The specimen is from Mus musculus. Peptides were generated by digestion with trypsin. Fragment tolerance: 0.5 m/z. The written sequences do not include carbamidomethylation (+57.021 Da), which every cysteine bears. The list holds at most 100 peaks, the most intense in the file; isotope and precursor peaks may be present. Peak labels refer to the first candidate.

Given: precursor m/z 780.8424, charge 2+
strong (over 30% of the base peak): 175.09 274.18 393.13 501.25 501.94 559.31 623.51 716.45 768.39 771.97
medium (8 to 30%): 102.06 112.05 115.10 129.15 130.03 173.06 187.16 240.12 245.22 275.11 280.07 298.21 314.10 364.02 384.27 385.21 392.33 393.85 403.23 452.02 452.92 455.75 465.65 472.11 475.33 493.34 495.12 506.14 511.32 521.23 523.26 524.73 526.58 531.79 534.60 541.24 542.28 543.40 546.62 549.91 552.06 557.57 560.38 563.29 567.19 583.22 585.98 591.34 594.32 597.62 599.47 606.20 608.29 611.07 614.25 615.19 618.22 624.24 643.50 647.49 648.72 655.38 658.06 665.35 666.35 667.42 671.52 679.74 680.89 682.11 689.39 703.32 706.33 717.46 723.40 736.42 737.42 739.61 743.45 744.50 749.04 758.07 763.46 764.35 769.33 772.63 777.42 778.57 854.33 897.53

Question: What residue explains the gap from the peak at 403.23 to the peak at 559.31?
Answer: The residue mass of arginine (R) is 156.10, which matches the gap of 156.08.

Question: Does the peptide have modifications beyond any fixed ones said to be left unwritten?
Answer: Modifications to report: none.

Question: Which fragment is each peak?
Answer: 102.06 [a1], 173.06 [a2], 175.09 [y1], 274.18 [y2], 393.13 [y6++], 403.23 [y3], 501.25 [y8++], 542.28 [b5-H2O or y4-NH3], 559.31 [y4], 560.38 [y4 13C], 623.51 [y10++], 716.45 [y12++], 771.97 [parent-H2O++]

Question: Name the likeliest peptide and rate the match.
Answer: EADEDSEPEREVR
Est. probability: 0.99

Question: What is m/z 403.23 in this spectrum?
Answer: m/z 403.23 is y3: the last 3 residues (EVR), charge 1+.

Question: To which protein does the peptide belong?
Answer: Ubiquitin carboxyl-terminal hydrolase 39 (Usp39, Q3TIX9), residues 76 to 88.

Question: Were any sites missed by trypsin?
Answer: Yes, 1; the enzyme did not cut after R10.

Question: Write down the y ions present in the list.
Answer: y1, y2, y3, y4, y6, y8, y10 and y12.